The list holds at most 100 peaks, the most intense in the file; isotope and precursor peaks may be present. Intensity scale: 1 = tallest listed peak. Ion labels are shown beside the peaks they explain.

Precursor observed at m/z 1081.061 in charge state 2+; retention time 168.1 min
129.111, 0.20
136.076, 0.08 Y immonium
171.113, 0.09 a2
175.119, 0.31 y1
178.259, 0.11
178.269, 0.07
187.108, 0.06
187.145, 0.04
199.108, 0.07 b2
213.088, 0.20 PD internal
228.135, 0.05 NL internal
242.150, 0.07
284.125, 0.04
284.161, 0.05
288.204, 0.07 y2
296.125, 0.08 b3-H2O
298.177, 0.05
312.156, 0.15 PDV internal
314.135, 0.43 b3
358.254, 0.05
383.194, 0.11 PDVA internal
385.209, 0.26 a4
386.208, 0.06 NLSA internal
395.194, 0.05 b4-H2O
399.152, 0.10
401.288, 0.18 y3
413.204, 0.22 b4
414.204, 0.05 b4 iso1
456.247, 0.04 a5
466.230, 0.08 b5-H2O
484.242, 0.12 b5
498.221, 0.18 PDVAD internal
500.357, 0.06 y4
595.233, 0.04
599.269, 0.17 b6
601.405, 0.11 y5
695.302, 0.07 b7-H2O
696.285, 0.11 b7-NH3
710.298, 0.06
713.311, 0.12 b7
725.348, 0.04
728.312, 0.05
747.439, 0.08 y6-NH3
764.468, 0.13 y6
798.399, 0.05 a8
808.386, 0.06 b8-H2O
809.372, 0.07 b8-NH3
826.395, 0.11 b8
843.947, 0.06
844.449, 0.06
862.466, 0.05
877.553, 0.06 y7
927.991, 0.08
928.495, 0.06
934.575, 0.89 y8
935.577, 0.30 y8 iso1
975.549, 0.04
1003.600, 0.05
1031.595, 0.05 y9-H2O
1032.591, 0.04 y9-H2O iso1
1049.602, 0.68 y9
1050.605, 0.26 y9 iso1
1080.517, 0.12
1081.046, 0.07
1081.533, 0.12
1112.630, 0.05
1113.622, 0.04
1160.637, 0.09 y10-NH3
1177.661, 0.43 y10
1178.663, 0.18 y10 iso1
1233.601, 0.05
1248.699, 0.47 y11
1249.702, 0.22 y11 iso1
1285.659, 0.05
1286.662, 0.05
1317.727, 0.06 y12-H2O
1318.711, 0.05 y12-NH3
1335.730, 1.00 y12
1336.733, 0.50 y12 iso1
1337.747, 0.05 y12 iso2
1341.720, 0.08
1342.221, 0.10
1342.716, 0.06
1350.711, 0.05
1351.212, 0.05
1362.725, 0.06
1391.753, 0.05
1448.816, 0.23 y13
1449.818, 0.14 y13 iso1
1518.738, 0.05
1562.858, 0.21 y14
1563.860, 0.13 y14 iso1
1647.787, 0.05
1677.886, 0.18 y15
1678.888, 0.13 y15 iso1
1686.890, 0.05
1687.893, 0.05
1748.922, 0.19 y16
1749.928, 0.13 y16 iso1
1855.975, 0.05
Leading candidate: TPDVADNLSAQN[Deamidated]GLYTVLIR - 0.99
Chemical formula: C94H153N25O33; Calculated monoisotopic mass: 2160.1063 Da; Intensity explained: 80%; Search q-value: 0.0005; From protein: D-mannonate oxidoreductase protein (uxuB, Q2KE21); Organism: Rhizobium etli; Neutral mass: 2160.107 Da; Stretches of unproven order: T1-P2

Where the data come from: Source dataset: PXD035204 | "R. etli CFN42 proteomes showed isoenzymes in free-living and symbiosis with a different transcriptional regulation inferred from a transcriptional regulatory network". The sample was prepared from Rhizobium etli CFN 42. Proteins were cut into peptides with trypsin. Instrument used: LTQ. Fragmentation used: HCD.